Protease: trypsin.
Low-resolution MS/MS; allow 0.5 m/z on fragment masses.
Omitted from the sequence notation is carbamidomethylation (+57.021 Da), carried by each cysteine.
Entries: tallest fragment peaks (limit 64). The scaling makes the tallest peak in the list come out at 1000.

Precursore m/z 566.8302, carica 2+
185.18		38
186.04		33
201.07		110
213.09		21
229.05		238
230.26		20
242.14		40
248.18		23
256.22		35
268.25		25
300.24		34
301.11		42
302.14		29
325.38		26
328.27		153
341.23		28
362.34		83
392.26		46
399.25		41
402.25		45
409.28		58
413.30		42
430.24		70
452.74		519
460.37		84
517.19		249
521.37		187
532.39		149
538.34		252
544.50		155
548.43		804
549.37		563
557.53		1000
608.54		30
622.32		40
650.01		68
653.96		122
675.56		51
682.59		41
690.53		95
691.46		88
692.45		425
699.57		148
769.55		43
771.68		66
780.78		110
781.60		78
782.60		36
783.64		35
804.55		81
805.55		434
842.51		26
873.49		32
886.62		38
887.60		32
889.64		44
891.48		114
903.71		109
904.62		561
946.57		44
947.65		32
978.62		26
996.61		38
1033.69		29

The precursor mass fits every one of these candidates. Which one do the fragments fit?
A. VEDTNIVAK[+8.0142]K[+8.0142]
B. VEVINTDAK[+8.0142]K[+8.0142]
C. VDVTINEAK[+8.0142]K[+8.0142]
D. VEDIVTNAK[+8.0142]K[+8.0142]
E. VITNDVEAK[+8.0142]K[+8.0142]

Answer: B
Matching the b and y ions to the spectrum gives 9 for A, 12 for B, 6 for C, 9 for D and 8 for E.

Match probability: 0.99
Annotation: 362.34 y3, 692.45 y6, 805.55 y7, 904.62 y8, 452.74 y8 2+, 1033.69 y9, 229.05 b2, 328.27 b3, 842.51 b8, 978.62 b9, 460.37 y4-NH3, 886.62 y8-H2O, 538.34 b5-NH3, 201.07 a2, 300.24 a3, 413.30 a4, 557.53 precursor-H2O 2+